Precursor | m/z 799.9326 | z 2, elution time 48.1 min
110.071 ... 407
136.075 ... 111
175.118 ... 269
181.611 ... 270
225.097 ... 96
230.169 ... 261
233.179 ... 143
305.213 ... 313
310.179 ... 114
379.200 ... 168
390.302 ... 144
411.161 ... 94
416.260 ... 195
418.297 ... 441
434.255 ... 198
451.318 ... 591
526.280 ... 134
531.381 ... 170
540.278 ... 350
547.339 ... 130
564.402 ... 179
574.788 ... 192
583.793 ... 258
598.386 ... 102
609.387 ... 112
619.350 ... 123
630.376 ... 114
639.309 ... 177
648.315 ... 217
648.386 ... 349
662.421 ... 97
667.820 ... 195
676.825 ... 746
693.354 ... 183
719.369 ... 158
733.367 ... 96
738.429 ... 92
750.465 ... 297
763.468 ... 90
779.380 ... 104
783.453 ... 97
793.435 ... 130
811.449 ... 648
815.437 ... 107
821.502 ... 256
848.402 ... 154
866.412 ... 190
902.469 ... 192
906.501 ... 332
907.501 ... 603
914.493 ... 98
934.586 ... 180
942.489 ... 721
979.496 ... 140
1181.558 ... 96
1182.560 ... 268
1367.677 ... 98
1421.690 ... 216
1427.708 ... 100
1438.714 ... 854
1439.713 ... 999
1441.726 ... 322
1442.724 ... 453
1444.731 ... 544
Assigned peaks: [(175.118, "y1+"), (416.260, "y3+"), (906.501, "y7+"), (1181.558, "y9+"), (418.297, "b1+"), (693.354, "b3+"), (390.302, "a1+"), (305.213, "cleaved tag")]
Peptide: [+304.2071]-LC[+57.0215]DLTFEQIR (confidence 90%)
Formula: C64[13C]7H116N16[15N]2O21S
Monoisotopic mass: 1597.8459 Da
Error: +3.0 ppm
Cleavages seen: 4 of 9
From protein: Glycerophosphodiester phosphodiesterase 1 (GDE1, Q9NZC3)
Taxon: Homo sapiens
Neutral mass: 1597.851 Da

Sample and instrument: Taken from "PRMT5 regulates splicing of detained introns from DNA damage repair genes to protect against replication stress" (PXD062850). Species: Homo sapiens. The digesting enzyme was trypsin. Data were collected with HCD fragmentation on Orbitrap Eclipse.